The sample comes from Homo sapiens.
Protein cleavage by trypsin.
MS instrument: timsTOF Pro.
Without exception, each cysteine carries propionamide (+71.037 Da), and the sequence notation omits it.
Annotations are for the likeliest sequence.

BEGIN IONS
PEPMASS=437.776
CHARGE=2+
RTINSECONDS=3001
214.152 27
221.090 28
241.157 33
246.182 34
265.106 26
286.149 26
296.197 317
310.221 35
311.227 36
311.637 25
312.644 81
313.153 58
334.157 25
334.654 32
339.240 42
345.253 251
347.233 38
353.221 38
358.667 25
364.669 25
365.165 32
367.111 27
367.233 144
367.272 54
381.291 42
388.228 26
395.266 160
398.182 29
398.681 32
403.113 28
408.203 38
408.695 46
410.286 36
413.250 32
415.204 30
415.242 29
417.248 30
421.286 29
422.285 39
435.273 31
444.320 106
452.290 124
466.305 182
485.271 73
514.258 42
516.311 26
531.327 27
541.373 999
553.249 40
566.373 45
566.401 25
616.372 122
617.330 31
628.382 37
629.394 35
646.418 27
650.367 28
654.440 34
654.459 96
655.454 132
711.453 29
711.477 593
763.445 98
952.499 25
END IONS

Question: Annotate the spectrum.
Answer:
ion	m/z
y2 +VK	246.182
y3 +V	345.253
y4 +V	444.320
y5 +P	541.373
y6 +L	654.459
y7 +G	711.477
b2 +YG	221.090
y4-NH3++	214.152
int PVV	296.197
int GLPV	367.233
int PVVV	395.266

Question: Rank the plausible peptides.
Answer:
  YGLPVVVK (almost certain, 99%)